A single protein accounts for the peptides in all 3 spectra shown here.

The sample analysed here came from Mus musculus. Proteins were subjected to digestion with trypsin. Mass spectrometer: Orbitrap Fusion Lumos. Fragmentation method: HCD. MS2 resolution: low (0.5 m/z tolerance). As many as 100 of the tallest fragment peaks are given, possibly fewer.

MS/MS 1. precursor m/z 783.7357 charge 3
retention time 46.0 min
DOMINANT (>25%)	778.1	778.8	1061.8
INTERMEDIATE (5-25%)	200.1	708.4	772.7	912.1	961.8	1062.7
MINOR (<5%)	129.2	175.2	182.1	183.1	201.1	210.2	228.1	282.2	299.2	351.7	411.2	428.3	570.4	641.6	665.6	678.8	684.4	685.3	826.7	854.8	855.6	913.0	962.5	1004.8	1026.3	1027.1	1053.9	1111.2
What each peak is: 854.8 -> y14(2+) | 912.1 -> y15(2+) +N | 961.8 -> y16(2+) +V | 1026.3 -> y17(2+) +E | 1061.8 -> y18(2+) +A | 708.4 -> y18(3+) | 228.1 -> b2 +QV | 200.1 -> a2 | 778.1 -> precursor-18(3+)
Sequence: QVAEVNHLEQQLEEANSVRR
Estimated confidence: firm, 99%

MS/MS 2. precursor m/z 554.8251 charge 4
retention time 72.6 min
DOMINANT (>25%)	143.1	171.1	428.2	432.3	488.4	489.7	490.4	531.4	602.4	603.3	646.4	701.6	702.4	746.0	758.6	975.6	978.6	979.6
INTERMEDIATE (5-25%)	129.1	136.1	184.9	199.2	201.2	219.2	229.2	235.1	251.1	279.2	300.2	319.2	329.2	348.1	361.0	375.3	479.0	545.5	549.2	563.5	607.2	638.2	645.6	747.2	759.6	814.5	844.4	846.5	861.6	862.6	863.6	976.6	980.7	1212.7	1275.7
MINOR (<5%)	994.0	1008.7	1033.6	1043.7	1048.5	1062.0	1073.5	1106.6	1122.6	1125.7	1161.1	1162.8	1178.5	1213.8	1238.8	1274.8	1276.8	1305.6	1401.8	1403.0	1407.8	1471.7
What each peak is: 319.2 -> y3 +SGR | 432.3 -> y4 +I | 531.4 -> y5 +V | 602.4 -> y6 +A | 701.6 -> y7 +V | 814.5 -> y8 +L | 375.3 -> b6(2+) | 862.6 -> b7 +L | 975.6 -> b8 +I | 488.4 -> b8(2+) | 1274.8 -> b11 +PSD | 638.2 -> b11(2+) | 1403.0 -> b12 +Q | 758.6 -> b13(2+) +L | 603.3 -> y6+i | 863.6 -> b7+i | 976.6 -> b8+i
Sequence: KIHQIELIPSDQLVAVISGR
Estimated confidence: firm, 99%

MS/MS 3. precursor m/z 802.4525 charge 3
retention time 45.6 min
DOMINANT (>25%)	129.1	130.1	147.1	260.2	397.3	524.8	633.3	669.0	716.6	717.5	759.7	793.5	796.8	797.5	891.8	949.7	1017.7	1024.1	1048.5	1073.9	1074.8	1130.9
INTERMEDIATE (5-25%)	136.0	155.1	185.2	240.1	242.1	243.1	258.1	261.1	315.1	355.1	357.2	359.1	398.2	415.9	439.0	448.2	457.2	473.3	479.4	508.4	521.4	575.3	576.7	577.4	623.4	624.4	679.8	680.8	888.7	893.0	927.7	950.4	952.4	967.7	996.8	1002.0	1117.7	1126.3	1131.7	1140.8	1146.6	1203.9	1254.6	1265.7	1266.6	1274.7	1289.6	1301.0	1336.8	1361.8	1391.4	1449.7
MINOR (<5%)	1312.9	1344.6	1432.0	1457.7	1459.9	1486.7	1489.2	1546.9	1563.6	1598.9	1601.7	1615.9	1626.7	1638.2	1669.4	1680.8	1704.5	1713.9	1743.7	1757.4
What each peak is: 147.1 -> y1 +K | 260.2 -> y2 +L | 359.1 -> y3 +V | 1140.8 -> y10 | 949.7 -> y17(2+) | 258.1 -> b2 +KE | 508.4 -> b4 +LH | 623.4 -> b5 +D | 576.7 -> b10(2+) | 1265.7 -> b11 +L | 633.3 -> b11(2+) | 1336.8 -> b12 +A | 669.0 -> b12(2+) | 1449.7 -> b13 +L | 1563.6 -> b14 +N | 967.7 -> b17(2+) +KEI | 1024.1 -> b18(2+) +L | 1073.9 -> b19(2+) +V | 129.1 -> y1-18 | 242.1 -> y2-18 | 240.1 -> b2-18 | 624.4 -> b11-18(2+) | 796.8 -> precursor-18(3+) | 1266.6 -> b11+i
Sequence: KELHDSEGQQLALNKEILVLK
Estimated confidence: firm, 99%

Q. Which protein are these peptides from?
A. Serine/threonine-protein kinase MRCK alpha (Cdc42bpa, Q3UU96).